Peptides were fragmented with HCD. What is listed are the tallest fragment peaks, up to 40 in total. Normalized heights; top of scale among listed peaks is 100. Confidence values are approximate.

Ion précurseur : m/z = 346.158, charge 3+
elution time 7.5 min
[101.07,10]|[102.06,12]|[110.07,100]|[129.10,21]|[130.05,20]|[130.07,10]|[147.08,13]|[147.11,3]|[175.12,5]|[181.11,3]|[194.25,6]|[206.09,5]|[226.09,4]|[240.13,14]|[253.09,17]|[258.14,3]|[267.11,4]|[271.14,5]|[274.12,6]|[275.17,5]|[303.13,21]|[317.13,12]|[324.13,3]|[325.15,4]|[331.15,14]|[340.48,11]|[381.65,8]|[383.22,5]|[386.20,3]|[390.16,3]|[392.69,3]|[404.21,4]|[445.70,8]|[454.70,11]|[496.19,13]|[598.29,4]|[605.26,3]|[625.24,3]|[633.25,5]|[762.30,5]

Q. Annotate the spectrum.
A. y1 +Q (147.08); y2 +K (275.17); y3 +E (404.21); y4^2 +H (271.14); y5 +G (598.29); y6^2 +W (392.69); b2 +HD (253.09); b4 +WG (496.19); b5 +H (633.25); b5^2 (317.13); b6 +E (762.30); b6^2 (381.65); b7^2 +K (445.70); y1-17 (130.05); y2-17 (258.14); y3-18 (386.20); a5 (605.26); p-17^3 (340.48); internal HE (267.11); internal GHE (324.13); immonium Q (101.07); immonium E (102.06); immonium H (110.07)

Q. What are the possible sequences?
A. HDWGHEKQ - 0.99

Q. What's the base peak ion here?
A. The peak at m/z 110.07 comes from immonium H, that is, the immonium ion of histidine.

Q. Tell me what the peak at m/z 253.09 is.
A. The ion at m/z 253.09 is b2, corresponding to the first 2 residues (HD), charge 1+.